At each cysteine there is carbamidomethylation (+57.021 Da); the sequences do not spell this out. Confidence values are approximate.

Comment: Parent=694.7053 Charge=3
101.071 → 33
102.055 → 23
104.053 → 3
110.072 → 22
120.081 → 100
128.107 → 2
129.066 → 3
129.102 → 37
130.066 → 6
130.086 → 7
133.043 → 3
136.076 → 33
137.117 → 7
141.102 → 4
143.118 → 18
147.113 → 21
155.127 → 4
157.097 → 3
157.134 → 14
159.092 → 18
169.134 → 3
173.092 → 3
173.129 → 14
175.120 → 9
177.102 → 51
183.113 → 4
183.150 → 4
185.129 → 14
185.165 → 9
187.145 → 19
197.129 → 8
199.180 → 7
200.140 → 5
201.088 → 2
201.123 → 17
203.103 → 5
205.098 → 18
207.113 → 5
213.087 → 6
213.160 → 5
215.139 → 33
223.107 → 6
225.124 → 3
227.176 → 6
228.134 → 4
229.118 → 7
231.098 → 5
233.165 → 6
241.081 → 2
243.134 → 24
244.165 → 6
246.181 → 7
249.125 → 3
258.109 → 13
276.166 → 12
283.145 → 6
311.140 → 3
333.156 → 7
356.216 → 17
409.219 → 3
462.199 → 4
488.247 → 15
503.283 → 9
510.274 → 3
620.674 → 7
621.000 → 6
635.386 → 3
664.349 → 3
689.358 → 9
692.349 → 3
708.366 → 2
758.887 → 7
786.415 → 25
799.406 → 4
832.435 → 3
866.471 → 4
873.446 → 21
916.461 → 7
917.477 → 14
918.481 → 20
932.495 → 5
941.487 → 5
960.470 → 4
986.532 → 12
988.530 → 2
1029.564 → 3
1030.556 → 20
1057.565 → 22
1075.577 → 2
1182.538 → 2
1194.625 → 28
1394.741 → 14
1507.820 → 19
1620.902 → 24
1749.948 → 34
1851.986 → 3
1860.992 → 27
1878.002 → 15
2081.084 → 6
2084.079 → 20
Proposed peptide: GFQELLSLHAISPWGAEVK
Estimated probability: 99%
PTMs: none
Calculated mass: 2081.0946 Da
Mass error: -0.2 ppm
Cleavages seen: 14 of 18
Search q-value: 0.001
Protein match: Poly [ADP-ribose] polymerase 1 (PARP1, P26446)
Location: 465-483
Protein's organism: Gallus gallus
Peak assignments:
immonium F 120.081
a2 177.102
y1-H2O 129.102
y16 1749.948
int(EL-CO) 215.139
immonium Q 101.071
y11 1194.625
y17-NH3 1860.992
y7 786.415
int(EL) 243.134
y15 1620.902
immonium E 102.055
immonium H 110.072
y10 1057.565
y8 873.446
y1 147.113
y14 1507.820
immonium W 159.092
b2 205.098
int(LS) 201.123
int(ELL) 356.216
y17 1878.002
int(AI-CO) 157.134
int(AI) 185.129
int(LS-CO) 173.129
y13 1394.741
int(QE) 258.109
y9 986.532
y6 689.358
y5 503.283
int(EV) 229.118
int(LL-CO) 199.180
y1-NH3 130.086
b3 333.156
y2 246.181
int(LL) 227.176
b4 462.199
y16-H2O++ 866.471
int(LS-H2O) 183.113
int(SLHA) 409.219
int(AE-CO) 173.092
int(GA) 129.066
int(EL-H2O) 225.124
int(AE) 201.088

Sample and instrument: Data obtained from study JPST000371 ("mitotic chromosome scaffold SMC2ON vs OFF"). This one is from Gallus gallus. Experimental condition: material: mitotic chromosome scaffold; silac mix: SMC2 on versus SMC2 off. Peptides were generated by digestion with trypsin. The instrument in this experiment was LTQ Orbitrap Velos.